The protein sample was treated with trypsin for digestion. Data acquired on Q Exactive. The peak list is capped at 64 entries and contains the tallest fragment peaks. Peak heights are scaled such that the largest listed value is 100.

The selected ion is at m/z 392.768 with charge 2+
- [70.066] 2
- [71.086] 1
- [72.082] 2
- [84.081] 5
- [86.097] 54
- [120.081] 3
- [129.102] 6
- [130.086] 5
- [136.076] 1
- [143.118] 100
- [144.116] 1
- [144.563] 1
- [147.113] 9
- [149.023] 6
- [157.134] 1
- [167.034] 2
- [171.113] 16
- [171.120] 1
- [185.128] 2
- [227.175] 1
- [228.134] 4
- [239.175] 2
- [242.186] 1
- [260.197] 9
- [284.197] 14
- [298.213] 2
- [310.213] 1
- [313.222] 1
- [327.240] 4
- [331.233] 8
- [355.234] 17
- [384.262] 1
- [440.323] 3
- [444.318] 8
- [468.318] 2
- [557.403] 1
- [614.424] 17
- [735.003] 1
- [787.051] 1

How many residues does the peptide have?
It has 8 residues.

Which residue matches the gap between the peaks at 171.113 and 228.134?
Gap: 57.021 | Match: glycine (G) | Residue mass: 57.021

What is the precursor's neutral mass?
M = (m/z − 1.00728) × 2 = 783.521 Da.

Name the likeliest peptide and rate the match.
GLGILALK, probability 99%

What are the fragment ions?
147.113 y1
260.197 y2
331.233 y3
444.318 y4
557.403 y5
614.424 y6
171.113 b2
228.134 b3
129.102 y1-H2O
130.086 y1-NH3
242.186 y2-H2O
313.222 y3-H2O
143.118 a2
157.134 internal-LA-CO
185.128 internal-LA
227.175 internal-IL
284.197 internal-LGI
298.213 internal-ILA
355.234 internal-GILA
84.081 imm. K-NH3
86.097 imm. L/I

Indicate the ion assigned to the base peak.
m/z 143.118 is identified as a2, representing the first 2 residues (GL), charge 1+, minus CO.

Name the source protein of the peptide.
GCN1 activator of EIF2AK4 (gcn1, A0A8C4H883), residues 1405 to 1412.

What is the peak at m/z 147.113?
The ion y1 gives the peak at m/z 147.113; it corresponds to the last residue (K), charge 1+.